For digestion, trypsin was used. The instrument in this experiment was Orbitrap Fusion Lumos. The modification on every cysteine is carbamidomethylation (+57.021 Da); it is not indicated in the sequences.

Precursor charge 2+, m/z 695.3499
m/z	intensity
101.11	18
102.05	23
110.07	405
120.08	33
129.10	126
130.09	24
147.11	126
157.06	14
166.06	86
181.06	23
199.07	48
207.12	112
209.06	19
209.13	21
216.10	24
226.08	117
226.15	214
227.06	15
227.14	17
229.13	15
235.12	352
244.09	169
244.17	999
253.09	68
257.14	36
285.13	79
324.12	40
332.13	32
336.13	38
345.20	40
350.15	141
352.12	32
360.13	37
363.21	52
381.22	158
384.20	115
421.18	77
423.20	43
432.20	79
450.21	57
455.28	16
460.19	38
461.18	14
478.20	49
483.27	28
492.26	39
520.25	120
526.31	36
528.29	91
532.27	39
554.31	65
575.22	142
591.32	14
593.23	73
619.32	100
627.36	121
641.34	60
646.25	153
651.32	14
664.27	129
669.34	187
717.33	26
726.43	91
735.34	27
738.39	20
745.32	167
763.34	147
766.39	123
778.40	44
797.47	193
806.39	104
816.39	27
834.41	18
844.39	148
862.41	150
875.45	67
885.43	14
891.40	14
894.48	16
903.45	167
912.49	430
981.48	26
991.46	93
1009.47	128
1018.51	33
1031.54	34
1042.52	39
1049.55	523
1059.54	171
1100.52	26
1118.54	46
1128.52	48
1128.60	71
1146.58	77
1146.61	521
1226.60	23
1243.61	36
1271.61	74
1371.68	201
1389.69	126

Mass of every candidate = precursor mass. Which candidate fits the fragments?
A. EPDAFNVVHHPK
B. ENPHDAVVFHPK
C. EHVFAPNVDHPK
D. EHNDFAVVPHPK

Final answer: B, ENPHDAVVFHPK.

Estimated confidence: almost certain, 99%
Fragment ions:
y1: 147.11
y2: 244.17
y3: 381.22
y4: 528.29
y5: 627.36
y6: 726.43
y7: 797.47
y8: 912.49
y9: 1049.55
y10: 1146.61
b2: 244.09
b4: 478.20
b5: 593.23
b6: 664.27
b7: 763.34
b8: 862.41
b9: 1009.47
y1-H2O: 129.10
y1-NH3: 130.09
y2-H2O: 226.15
y2-NH3: 227.14
y3-H2O: 363.21
y8-H2O: 894.48
y9-H2O: 1031.54
y10-H2O: 1128.60
b2-H2O: 226.08
b2-NH3: 227.06
b4-H2O: 460.19
b4-NH3: 461.18
b5-H2O: 575.22
b6-H2O: 646.25
b7-H2O: 745.32
b8-H2O: 844.39
b9-H2O: 991.46
b10-H2O: 1128.52
a1: 102.05
a2: 216.10
a4: 450.21
a7: 735.34
a8: 834.41
a9: 981.48
precursor: 1389.69
int PH-CO: 207.12
int PH: 235.12
int HD: 253.09
int FH-CO: 257.14
int FH: 285.13
int PHD: 350.15
int VFH: 384.20
int PHDA: 421.18
int HDAV: 423.20
int VVFH: 483.27
int PHDAV: 520.25
int PHDAVV: 619.32
K immonium: 101.11
H immonium: 110.07
F immonium: 120.08